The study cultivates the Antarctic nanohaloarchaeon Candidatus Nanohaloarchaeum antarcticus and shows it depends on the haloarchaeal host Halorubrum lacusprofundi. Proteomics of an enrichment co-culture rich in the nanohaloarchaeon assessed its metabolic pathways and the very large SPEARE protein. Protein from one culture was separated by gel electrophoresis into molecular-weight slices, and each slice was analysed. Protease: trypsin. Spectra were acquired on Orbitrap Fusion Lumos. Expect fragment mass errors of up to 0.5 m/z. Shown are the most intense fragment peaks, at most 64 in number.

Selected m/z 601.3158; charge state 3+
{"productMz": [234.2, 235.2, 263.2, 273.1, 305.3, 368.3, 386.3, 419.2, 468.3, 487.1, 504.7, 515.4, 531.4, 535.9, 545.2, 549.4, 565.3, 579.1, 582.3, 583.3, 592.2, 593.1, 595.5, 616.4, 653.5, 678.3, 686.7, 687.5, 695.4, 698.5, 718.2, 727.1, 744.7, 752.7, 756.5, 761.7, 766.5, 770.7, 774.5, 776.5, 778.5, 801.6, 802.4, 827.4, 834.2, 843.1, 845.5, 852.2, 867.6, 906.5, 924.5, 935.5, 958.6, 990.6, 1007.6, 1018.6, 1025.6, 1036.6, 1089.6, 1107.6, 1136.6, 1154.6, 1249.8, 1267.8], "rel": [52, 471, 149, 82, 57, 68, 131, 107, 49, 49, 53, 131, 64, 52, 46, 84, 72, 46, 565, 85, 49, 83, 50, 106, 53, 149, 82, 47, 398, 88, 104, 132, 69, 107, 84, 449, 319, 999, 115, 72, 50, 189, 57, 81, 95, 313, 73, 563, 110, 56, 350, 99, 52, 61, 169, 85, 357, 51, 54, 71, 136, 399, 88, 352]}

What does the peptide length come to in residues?
17 residues long.

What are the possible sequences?
VYSGKLETGTAIYNASK (99%)

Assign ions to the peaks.
y15²⁺ = 770.7; y5 = 582.3; y16²⁺ = 852.2; a2 = 235.2; y11 = 1154.6; y6 = 695.4; y10 = 1025.6; y12 = 1267.8; y9 = 924.5; y7 = 766.5; y16-H2O²⁺ = 843.1; y10-H2O = 1007.6; b2 = 263.2; y6-NH3 = 678.3; y11-H2O = 1136.6; y14²⁺ = 727.1; y8 = 867.6; y4 = 419.2; y14-H2O²⁺ = 718.2; b9 = 935.5; y13²⁺ = 698.5; y5 iso1 = 583.3; b10-H2O = 1018.6; y5-NH3 = 565.3; b11 = 1107.6; y3 = 305.3; y9-H2O = 906.5; b11-H2O = 1089.6; y2 = 234.2; b10 = 1036.6; precursor-H2O³⁺ = 595.5; b9²⁺ = 468.3

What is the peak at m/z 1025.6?
m/z 1025.6 corresponds to y10, i.e. the last 10 residues (TGTAIYNASK), charge 1+.

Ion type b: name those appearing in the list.
b2, b9, b10 and b11.

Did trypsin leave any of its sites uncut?
Missed after K5; count 1.

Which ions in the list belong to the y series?
y2, y3, y4, y5, y6, y7, y8, y9, y10, y11, y12, y13, y14, y15 and y16.